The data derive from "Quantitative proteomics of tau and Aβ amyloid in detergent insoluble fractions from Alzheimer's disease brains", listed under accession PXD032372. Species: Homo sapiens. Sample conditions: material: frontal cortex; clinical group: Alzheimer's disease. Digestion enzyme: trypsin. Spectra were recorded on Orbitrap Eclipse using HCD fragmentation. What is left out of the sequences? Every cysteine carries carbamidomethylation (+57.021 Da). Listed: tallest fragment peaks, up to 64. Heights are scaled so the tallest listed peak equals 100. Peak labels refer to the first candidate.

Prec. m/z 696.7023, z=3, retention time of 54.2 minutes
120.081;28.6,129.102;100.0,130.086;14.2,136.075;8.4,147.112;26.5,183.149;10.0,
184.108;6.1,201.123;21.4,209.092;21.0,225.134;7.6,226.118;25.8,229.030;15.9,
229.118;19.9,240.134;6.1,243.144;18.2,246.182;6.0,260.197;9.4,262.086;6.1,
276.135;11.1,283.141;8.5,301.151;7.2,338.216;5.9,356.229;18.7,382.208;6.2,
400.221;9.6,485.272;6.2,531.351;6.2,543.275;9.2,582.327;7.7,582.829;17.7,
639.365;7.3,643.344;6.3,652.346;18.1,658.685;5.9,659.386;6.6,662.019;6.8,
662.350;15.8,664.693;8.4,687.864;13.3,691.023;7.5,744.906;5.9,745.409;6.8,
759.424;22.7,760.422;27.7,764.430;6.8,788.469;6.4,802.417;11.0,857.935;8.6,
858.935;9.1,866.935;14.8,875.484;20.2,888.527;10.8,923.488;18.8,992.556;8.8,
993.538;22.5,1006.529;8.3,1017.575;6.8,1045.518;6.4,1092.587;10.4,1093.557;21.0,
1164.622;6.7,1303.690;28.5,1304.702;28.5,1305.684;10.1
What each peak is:
129.102	y1-H2O
1303.690	y12
1304.702	y12 13C
147.112	y1
226.118	b2-NH3
1093.557	y10
875.484	y8
923.488	y17²⁺
356.229	b3
243.144	b2
652.346	y12²⁺
866.935	y16²⁺
130.086	y1-NH3
802.417	y15²⁺
400.221	int. QTGL
260.197	y2
857.935	y16-H2O²⁺
1006.529	y9
225.134	b2-H2O
691.023	precursor-NH3³⁺
301.151	int. N[Deamidated]GK
745.409	y14²⁺ 13C
643.344	y12-H2O²⁺
485.272	b4
531.351	y5
338.216	b3-H2O
744.906	y14²⁺
Sequence: NKLEN[Deamidated]GKPLSMSEQTGLLK
Match confidence: high
Elemental formula: C89H154N24O31S | Share of listed intensity explained: 52% | From protein: Zinc finger E-box-binding homeobox 2 (ZEB2, O60315) | Protein positions: 371-389 | Protein's organism: Homo sapiens | Residues whose order the peaks leave open: N1-K2, G6-K7, P8-L9, S12-Q14, T15-L17